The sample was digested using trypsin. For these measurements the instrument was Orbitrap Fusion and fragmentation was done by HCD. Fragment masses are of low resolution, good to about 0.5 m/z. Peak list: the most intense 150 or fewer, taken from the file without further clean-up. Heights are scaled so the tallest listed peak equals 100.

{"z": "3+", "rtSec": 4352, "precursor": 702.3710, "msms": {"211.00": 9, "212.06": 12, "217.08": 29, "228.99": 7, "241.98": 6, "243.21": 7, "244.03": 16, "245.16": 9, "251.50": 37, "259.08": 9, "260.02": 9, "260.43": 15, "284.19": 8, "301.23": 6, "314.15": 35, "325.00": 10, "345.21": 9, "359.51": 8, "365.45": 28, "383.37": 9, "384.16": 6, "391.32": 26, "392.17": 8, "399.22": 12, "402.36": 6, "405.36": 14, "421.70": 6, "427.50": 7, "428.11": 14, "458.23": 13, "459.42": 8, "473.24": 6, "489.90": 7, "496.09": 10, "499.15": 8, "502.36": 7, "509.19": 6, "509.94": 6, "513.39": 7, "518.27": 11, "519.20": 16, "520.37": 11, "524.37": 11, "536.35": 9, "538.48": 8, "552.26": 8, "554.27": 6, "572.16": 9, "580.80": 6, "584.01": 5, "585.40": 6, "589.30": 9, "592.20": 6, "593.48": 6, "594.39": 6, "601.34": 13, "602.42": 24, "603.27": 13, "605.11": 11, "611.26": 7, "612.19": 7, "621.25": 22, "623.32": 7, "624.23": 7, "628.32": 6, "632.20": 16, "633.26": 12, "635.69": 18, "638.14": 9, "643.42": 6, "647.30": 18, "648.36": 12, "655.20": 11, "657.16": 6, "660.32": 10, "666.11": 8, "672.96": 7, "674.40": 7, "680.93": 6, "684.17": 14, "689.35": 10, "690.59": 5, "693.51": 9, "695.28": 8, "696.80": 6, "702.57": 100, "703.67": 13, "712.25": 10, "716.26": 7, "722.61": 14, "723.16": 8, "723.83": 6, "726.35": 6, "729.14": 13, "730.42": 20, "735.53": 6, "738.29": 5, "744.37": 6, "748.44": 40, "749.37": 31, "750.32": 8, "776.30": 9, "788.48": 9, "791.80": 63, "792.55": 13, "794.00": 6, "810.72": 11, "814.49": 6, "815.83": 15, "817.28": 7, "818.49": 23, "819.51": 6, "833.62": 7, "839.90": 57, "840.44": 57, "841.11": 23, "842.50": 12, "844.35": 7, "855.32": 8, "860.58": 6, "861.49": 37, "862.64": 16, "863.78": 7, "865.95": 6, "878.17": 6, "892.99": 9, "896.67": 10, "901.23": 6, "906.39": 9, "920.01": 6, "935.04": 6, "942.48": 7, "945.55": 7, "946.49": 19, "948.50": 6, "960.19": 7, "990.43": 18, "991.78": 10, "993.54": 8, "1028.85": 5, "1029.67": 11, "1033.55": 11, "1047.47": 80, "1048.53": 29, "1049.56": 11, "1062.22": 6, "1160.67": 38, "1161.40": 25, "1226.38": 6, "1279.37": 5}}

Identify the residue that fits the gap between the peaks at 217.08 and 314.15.
Difference 97.07, in line with proline (P) (residue mass 97.05).

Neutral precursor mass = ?
2104.091 Da, where the mass equals 3 times (m/z − 1.00728).

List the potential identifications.
SEPLPPPVQLGEITEEELK
Probability: 0.99

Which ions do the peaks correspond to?
217.08 (b2) | 243.21 (y2-17) | 314.15 (b3) | 399.22 (a4) | 473.24 (b9^2) | 518.27 (y4) | 524.37 (y9^2 or b5) | 580.80 (y10^2) | 621.25 (b6) | 647.30 (y5) | 748.44 (y6) | 791.80 (y14^2) | 840.44 (y15^2) | 861.49 (y7) | 862.64 (y7 13C) | 896.67 (y16^2) | 945.55 (b9) | 990.43 (y8) | 1047.47 (y9) | 1048.53 (y9 13C) | 1160.67 (y10)

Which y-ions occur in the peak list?
y4, y5, y6, y7, y8, y9, y10, y14, y15 and y16.

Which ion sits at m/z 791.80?
The annotation at m/z 791.80 is y14^2, which stands for the last 14 residues (PPVQLGEITEEELK), charge 2+.

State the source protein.
Membrane steroid-binding protein 2 (MSBP2, Q9M2Z4), residues 59 to 77; it is shared, with other genes numbering 3.

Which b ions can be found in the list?
b2, b3, b6 and b9.